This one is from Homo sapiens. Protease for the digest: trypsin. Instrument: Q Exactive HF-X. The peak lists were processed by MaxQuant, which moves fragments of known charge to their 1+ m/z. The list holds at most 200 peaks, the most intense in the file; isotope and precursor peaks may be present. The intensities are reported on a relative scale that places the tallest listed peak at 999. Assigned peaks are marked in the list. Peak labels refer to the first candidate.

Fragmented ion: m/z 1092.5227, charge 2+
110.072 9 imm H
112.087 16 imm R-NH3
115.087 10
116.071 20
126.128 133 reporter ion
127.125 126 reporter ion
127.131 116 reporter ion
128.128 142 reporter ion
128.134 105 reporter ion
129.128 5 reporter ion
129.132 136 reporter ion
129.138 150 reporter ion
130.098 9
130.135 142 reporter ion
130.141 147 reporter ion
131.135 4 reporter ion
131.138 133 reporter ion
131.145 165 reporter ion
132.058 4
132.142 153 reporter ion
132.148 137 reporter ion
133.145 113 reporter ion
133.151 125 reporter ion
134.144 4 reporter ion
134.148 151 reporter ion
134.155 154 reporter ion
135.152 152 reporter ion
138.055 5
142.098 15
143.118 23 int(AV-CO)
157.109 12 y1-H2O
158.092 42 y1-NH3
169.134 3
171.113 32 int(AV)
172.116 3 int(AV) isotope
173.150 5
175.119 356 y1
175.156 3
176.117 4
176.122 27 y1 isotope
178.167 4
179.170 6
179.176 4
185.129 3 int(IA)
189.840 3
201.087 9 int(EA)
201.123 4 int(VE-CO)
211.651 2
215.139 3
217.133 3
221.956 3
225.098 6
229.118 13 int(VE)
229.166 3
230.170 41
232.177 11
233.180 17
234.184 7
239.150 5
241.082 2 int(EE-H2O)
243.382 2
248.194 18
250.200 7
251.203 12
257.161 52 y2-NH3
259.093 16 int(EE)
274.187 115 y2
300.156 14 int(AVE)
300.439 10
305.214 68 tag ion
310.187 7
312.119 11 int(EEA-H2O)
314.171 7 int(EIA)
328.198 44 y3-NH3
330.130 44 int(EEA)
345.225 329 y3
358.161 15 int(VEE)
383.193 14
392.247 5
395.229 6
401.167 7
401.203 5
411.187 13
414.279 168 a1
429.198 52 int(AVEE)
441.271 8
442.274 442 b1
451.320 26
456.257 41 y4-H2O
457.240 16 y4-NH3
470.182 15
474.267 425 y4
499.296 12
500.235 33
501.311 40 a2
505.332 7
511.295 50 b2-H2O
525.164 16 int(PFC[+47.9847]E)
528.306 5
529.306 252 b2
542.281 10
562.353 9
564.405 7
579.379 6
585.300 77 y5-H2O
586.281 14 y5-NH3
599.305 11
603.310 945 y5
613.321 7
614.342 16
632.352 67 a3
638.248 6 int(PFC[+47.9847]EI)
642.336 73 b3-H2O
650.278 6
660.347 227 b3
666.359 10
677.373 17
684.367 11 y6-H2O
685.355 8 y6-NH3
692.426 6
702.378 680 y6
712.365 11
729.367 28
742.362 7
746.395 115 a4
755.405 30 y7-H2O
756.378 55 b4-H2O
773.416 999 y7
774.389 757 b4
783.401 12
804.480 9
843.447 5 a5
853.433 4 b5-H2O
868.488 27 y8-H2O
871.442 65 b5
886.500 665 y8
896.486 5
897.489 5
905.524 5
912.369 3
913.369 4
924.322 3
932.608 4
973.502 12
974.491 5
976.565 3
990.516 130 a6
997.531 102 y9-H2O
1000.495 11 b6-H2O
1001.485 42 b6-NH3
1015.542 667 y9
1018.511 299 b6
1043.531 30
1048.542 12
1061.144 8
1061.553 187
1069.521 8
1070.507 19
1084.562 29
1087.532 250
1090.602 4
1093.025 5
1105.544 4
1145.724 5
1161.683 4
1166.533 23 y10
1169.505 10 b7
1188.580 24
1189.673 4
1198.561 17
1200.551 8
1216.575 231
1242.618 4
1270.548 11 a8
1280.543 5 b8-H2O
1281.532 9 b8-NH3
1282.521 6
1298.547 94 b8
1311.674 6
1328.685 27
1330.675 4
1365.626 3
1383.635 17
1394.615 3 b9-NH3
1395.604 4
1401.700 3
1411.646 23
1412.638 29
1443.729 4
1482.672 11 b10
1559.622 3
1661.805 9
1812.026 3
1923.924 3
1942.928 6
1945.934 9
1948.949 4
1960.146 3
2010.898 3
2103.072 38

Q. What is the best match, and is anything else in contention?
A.
* [+304.2071]-HSMNPFC[+47.9847]EIAVEEAVR [fairly high, 90%]

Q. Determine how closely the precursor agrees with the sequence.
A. Calculation gives m/z 1092.5229, hence an error of -0.2 ppm.

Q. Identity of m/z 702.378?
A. The identity of the m/z 702.378 peak is y6: the last 6 residues (VEEAVR), charge 1+.

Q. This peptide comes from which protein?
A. Electron transfer flavoprotein subunit beta (ETFB, P38117), residues 36 to 51.